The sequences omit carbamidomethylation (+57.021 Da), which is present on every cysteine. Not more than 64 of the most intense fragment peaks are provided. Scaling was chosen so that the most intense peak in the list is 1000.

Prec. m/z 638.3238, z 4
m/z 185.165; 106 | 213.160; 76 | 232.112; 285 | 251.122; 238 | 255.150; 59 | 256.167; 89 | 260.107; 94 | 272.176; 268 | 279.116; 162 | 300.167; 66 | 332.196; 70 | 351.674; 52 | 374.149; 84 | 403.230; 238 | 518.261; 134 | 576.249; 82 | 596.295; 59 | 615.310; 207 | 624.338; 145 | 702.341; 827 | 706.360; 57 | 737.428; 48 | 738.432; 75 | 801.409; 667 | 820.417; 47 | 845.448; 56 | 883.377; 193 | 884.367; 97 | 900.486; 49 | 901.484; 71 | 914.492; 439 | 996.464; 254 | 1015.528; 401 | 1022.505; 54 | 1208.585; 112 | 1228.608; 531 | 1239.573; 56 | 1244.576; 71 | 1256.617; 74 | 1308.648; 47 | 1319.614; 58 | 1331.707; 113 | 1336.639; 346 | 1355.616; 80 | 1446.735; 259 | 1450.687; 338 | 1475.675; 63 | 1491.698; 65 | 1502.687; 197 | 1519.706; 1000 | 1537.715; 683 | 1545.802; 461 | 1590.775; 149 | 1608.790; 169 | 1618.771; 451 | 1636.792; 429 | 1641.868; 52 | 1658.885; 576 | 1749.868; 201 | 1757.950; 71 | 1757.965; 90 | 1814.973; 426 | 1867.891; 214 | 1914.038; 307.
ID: WIKENVHDWQNSVIVSPDAGGAK, very high, 99%
Mods: none | Molecular formula: C114H172N32O35 | Calculated mass: 2549.2663 Da | Error: -0.1 ppm | Intensity explained: 54% | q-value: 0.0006 | Taxon: Nematostella vectensis | Order not shown by the fragments: W1-I2, K3-D8, G20-K23
Matched peaks:
m/z 185.165; 106 (internal VI-CO) | 213.160; 76 (internal VI) | 232.112; 285 (?) | 251.122; 238 (y6-NH3++) | 255.150; 59 (?) | 256.167; 89 (?) | 260.107; 94 (?) | 272.176; 268 (a2) | 279.116; 162 (?) | 300.167; 66 (b2) | 332.196; 70 (y4) | 351.674; 52 (y8++) | 374.149; 84 (?) | 403.230; 238 (y5) | 518.261; 134 (y6) | 576.249; 82 (?) | 596.295; 59 (?) | 615.310; 207 (y7) | 624.338; 145 (?) | 702.341; 827 (y8) | 706.360; 57 (?) | 737.428; 48 (?) | 738.432; 75 (?) | 801.409; 667 (y9) | 820.417; 47 (?) | 845.448; 56 (?) | 883.377; 193 (?) | 884.367; 97 (?) | 900.486; 49 (?) | 901.484; 71 (?) | 914.492; 439 (y10) | 996.464; 254 (?) | 1015.528; 401 (?) | 1022.505; 54 (b8) | 1208.585; 112 (b9) | 1228.608; 531 (?) | 1239.573; 56 (?) | 1244.576; 71 (?) | 1256.617; 74 (?) | 1308.648; 47 (a10) | 1319.614; 58 (b10-NH3) | 1331.707; 113 (?) | 1336.639; 346 (b10) | 1355.616; 80 (?) | 1446.735; 259 (?) | 1450.687; 338 (b11) | 1475.675; 63 (?) | 1491.698; 65 (?) | 1502.687; 197 (?) | 1519.706; 1000 (b12-H2O) | 1537.715; 683 (b12) | 1545.802; 461 (?) | 1590.775; 149 (?) | 1608.790; 169 (a13) | 1618.771; 451 (b13-H2O) | 1636.792; 429 (b13) | 1641.868; 52 (?) | 1658.885; 576 (?) | 1749.868; 201 (b14) | 1757.950; 71 (?) | 1757.965; 90 (?) | 1814.973; 426 (?) | 1867.891; 214 (?) | 1914.038; 307 (?).

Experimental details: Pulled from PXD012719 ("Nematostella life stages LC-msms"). In terms of species, the sample is from Nematostella vectensis. Peptides were produced with trypsin as the protease. MS used: Q Exactive. Note that fragments of known charge are reported as if singly charged.